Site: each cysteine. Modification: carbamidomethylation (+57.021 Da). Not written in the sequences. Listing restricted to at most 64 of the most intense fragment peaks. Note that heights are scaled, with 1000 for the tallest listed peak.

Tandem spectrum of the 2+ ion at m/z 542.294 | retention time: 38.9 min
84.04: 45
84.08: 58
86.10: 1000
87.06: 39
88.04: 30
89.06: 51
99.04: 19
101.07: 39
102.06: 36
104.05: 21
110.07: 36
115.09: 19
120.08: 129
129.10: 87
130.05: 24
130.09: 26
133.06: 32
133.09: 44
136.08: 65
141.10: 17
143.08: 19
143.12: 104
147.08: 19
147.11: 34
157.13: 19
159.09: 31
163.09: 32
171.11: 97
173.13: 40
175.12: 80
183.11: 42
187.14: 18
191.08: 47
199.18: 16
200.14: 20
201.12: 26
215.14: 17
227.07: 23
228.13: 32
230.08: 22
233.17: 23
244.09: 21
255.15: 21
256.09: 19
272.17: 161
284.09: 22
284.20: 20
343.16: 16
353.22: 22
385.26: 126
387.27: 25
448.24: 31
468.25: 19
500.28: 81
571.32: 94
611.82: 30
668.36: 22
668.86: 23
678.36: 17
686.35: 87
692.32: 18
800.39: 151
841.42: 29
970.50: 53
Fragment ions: y1 +R (175.12), y2 +P (272.17), y3 +I (385.26), y4 +D (500.28), y5 +A (571.32), y6 +D (686.35), y7 +N (800.39), y9 +GL (970.50), b2 +LG (171.11), b3 +L (284.20), y2-NH3 (255.15), y8-H2O++ (448.24), a2 (143.12), int(LN-CO) (200.14), int(LN) (228.13), int(ND) (230.08), int(LND) (343.16), imm. L/I (86.10), imm. N (87.06), imm. D (88.04)
Putative peptide: LGLNDADIPR
Est. probability: 0.99
Molecular formula: C46H78N14O16 | Backbone bonds with an ion: 9 of 9 | Protein: Aspartyl/glutamyl-tRNA(Asn/Gln) amidotransferase subunit C (gatC, Q87WS0) | Position in protein: 17-26 | Stretches of unproven order: none

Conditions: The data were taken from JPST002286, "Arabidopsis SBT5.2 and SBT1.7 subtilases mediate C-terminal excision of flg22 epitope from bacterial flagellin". Sample conditions: organism: Arabidopsis thaliana; strain: Columbia; material: submerged culture medium; genotype: wild type; medium: B5 liquid medium with 1% sucrose; extract: Lys-C/trypsin digest. The digestion used trypsin. These are HCD spectra acquired on Q Exactive.